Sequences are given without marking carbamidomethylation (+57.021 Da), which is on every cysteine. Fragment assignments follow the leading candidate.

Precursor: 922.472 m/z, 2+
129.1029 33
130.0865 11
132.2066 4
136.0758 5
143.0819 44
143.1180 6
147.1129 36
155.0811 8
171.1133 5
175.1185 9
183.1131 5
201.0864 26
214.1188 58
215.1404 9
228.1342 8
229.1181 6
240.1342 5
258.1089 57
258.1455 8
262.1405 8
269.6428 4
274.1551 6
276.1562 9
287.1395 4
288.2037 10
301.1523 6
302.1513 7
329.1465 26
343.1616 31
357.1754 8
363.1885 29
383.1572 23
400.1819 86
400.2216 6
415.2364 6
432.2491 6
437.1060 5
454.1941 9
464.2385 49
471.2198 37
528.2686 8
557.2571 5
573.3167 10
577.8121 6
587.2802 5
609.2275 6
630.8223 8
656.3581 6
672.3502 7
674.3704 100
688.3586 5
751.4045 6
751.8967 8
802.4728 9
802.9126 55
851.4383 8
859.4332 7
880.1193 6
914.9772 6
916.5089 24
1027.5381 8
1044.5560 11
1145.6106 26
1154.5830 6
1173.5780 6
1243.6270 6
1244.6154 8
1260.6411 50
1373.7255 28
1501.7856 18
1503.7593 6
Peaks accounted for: 674.3704: y6, 400.1819: b4, 214.1188: b2, 258.1089: int. AEG, 1260.6411: y11, 464.2385: y4, 143.0819: b1, 471.2198: b5, 147.1129: y1, 129.1029: y1-H2O, 343.1616: b3, 363.1885: y3, 1373.7255: y12, 329.1465: int. AEGA, 201.0864: int. AE, 1145.6106: y10, 916.5089: y8, 1501.7856: y14, 1044.5560: y9, 130.0865: y1-NH3, 573.3167: y10++, 802.4728: y7, 276.1562: y2, 215.1404: int. IT, 630.8223: y11++, 851.4383: y16++, 528.2686: int. PITSE, 1027.5381: y9-NH3, 357.1754: int. GAID, 258.1455: y2-H2O, 1243.6270: y11-NH3, 656.3581: y6-H2O, 751.4045: y14++, 229.1181: int. ID
Match: (+43.01)-VAEGAIDTQNKPITSEK
Est. probability: 0.99
Modifications: carbamylation on the N-terminus; Chemical formula: C77H130N22O30; Backbone bonds with an ion: 15 of 16; Order not fixed by the main ion series: P12-I13

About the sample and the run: Sample from Homo sapiens. Experimental condition: material: lung tissue; clinical group: lung squamous cell carcinoma tumor; method: label-free LC-MS/MS, Q Exactive, basic reversed-phase fractionation; fraction: bRPLC fraction 03. The fragments were produced by HCD.